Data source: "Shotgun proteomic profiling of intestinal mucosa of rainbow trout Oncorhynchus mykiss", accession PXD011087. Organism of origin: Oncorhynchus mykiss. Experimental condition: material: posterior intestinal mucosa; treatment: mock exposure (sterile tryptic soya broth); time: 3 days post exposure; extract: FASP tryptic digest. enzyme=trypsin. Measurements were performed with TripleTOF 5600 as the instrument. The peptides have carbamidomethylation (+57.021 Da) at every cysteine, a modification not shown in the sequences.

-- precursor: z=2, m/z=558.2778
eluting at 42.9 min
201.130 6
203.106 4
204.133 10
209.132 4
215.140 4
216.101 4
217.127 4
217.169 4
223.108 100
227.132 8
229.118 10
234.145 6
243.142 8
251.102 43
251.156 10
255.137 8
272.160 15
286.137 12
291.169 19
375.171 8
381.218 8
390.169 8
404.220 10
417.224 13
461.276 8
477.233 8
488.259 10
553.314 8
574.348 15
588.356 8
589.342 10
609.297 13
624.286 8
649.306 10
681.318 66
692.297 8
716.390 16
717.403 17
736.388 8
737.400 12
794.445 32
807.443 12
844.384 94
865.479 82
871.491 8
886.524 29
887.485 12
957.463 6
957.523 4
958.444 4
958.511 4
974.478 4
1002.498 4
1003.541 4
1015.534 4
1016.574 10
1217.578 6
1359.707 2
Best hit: SAIYGFADSGK (prob. 90%)
Modifications: none | Formula: C50H74N12O17 | Calculated mass: 1114.5295 Da | Precursor error: +10.4 ppm | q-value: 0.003
Marked peaks: {"844.384": "y8", "681.318": "y7", "291.169": "y3", "272.160": "b3", "204.133": "y2", "477.233": "y5", "957.463": "y9"}